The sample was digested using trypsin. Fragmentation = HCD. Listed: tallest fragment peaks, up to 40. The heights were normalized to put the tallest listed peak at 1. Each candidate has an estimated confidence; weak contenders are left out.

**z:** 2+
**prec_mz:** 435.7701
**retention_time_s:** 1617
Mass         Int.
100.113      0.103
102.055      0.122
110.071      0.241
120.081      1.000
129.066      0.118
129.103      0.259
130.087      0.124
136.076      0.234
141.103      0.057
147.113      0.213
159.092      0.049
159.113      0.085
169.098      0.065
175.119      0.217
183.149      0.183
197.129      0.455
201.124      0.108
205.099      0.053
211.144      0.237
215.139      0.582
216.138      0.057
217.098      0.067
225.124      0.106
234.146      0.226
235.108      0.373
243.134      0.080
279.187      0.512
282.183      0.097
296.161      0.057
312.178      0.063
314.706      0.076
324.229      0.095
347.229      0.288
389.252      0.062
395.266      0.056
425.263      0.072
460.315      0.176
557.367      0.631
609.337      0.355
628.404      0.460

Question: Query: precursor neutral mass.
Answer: Neutral mass = 2 × (m/z − 1.00728) = 869.526 Da.

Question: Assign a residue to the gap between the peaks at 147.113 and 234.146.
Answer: The match is serine (S): gap 87.033, residue mass 87.032.

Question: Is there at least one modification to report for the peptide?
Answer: No, nothing to report.

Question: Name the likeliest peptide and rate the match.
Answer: EIAPLLSK, firm, 99%

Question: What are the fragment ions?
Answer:
147.113: y1+
234.146: y2+
347.229: y3+
460.315: y4+
557.367: y5+
279.187: y5++
628.404: y6+
314.706: y6++
243.134: b2+
129.103: y1-H2O+
130.087: y1-NH3+
216.138: y2-H2O+
225.124: b2-H2O+
296.161: b3-H2O+
102.055: a1+
215.139: a2+
141.103: int. AP-CO
169.098: int. AP
183.149: int. PL-CO
201.124: int. LS
211.144: int. PL
282.183: int. IAP
324.229: int. PLL
395.266: int. IAPL